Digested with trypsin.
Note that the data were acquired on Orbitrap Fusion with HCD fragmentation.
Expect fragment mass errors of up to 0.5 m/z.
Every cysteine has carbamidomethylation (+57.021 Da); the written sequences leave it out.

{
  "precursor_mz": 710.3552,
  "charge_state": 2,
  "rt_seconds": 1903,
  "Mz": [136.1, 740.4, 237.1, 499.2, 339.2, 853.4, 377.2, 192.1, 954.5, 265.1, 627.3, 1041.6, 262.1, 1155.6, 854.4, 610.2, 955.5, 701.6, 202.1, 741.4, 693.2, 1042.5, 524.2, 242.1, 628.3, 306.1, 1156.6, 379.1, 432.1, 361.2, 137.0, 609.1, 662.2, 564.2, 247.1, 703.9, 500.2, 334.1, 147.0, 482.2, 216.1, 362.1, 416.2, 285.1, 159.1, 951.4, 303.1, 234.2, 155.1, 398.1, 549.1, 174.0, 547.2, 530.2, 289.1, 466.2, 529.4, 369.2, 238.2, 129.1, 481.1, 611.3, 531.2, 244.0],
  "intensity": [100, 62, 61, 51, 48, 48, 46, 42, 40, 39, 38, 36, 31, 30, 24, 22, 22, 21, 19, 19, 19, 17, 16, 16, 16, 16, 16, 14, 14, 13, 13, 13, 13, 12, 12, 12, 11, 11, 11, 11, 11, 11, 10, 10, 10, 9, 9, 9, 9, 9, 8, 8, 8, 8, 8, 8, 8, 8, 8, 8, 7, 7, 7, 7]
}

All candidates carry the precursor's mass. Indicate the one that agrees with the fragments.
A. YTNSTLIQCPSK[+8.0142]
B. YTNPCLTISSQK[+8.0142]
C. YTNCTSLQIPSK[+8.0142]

Option: A; peptide: YTNSTLIQCPSK[+8.0142]. Looking at matched b and y ions, we get 13 for A, 5 for B and 8 for C.

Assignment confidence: 0.99
Annotation: 155.1 = y1 | 237.1 = a2 | 242.1 = y2 | 247.1 = b2-H2O | 265.1 = b2 | 339.2 = y3 | 361.2 = b3-H2O | 379.1 = b3 | 466.2 = b4 | 481.1 = y4-H2O | 482.2 = y4-NH3 | 499.2 = y4 | 500.2 = y4 13C | 549.1 = b5-H2O | 610.2 = y5-NH3 | 611.3 = y5-NH3 13C | 627.3 = y5 | 628.3 = y5 13C | 701.6 = precursor-H2O++ | 740.4 = y6 | 741.4 = y6 13C | 853.4 = y7 | 854.4 = y7 13C | 954.5 = y8 | 955.5 = y8 13C | 1041.6 = y9 | 1042.5 = y9 13C | 1155.6 = y10 | 1156.6 = y10 13C